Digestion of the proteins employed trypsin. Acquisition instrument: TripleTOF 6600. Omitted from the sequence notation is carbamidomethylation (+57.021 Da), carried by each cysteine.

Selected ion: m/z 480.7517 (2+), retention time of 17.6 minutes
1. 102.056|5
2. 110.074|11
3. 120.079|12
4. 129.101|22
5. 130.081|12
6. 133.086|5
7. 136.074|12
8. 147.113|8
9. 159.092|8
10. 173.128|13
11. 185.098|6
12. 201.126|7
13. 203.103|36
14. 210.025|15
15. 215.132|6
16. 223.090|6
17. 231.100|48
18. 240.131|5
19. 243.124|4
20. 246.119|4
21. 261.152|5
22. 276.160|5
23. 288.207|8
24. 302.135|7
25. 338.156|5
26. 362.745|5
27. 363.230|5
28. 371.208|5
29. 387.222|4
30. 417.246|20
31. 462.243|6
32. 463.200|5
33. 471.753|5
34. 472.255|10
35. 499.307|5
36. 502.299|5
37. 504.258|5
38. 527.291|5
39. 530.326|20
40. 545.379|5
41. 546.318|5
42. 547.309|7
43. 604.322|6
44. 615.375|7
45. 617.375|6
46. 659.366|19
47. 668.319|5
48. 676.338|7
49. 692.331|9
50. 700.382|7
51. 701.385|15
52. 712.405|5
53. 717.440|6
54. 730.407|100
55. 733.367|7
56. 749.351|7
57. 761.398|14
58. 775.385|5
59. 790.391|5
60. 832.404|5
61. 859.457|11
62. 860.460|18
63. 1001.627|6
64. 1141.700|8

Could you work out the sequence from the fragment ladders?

Precursor: m/z 480.7517; charge: 2+; neutral mass: 959.489 Da.

y ions read from the C-terminal end; the starting point is water plus a proton (19.018):
y2 288.207: +269.189 = a gap, perhaps L/I + R
y3 417.246: +129.039 = E
y4 530.326: +113.080 = L/I
y5 659.366: +129.040 = E
y6 730.407: +71.041 = A
y7 859.457: +129.050 = E
The last y ion falls 101.04 short of MH+, which corresponds to T

b fragments, read from the N-terminus, starting with one proton (1.007):
b2 231.100: +230.093 = a gap, perhaps E + T, or M + V
b3 302.135: +71.035 = A

These steps get as far as TEAELE<269.189>, leaving the gaps open. Any L could be I.

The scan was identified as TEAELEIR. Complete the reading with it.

269.189 = IR (calculated 269.185)
Peptide mass: 959.492 Da (calculated).

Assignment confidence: almost certain
Fragment matches: [(102.056, "immonium E"), (203.103, "a2"), (231.100, "b2"), (288.207, "y2"), (302.135, "b3"), (417.246, "y3"), (471.753, "precursor-H2O²⁺"), (530.326, "y4"), (659.366, "y5"), (712.405, "y6-H2O"), (730.407, "y6"), (859.457, "y7")]